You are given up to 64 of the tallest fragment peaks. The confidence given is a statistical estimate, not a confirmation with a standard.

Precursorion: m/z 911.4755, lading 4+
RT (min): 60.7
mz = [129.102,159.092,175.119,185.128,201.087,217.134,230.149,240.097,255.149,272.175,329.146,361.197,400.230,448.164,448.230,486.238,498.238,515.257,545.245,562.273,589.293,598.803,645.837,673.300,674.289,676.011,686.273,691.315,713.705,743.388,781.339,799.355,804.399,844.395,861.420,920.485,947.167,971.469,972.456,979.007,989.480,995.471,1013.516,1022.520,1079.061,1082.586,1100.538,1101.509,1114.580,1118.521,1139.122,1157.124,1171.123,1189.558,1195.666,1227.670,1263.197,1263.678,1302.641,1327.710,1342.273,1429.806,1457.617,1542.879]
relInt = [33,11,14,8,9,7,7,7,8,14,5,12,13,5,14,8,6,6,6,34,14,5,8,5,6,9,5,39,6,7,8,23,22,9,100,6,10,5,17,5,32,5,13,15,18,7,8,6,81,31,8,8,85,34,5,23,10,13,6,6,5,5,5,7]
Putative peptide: M(+15.99)YHHTIPVISLYSLRESLALIAEQGLENSWR
Reliability: 99%
Close rivals: n/a
Molecular formula: C164H256N44O48S
Monoisotopic mass: 3641.8664 Da
Error: +1.8 ppm
Explained intensity: 79%
Backbone bonds with an ion: 19 of 30
Protein's organism: Homo sapiens
Residues the ladder does not order: M1-H3, H4-T5, P7-V8, I9-E16
Fragment assignments: imm. W at 159.092, y1 at 175.119, int(LA) at 185.128, int(AE) at 201.087, int(AEQ) at 329.146, y2 at 361.197, b3 at 448.164, y3 at 448.230, y8-H2O++ at 486.238, b8++ at 498.238, y4-NH3 at 545.245, y4 at 562.273, b10-H2O++ at 589.293, b11-H2O++ at 645.837, y5-H2O at 673.300, y5-NH3 at 674.289, b5 at 686.273, y5 at 691.315, b19+++ at 743.388, b6-H2O at 781.339, b6 at 799.355, y6 at 804.399, y7-NH3 at 844.395, y7 at 861.420, b25+++ at 947.167, y8-H2O at 971.469, y8-NH3 at 972.456, b16++ at 979.007, y8 at 989.480, b8 at 995.471, b17-H2O++ at 1013.516, b17++ at 1022.520, b18++ at 1079.061, b19++ at 1114.580, y9 at 1118.521, b20++ at 1171.123, y10 at 1189.558, b21++ at 1227.670, y11 at 1302.641, b23++ at 1327.710

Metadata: The sample is from Homo sapiens. The protein sample was treated with trypsin for digestion. The peptide ions were fragmented by HCD.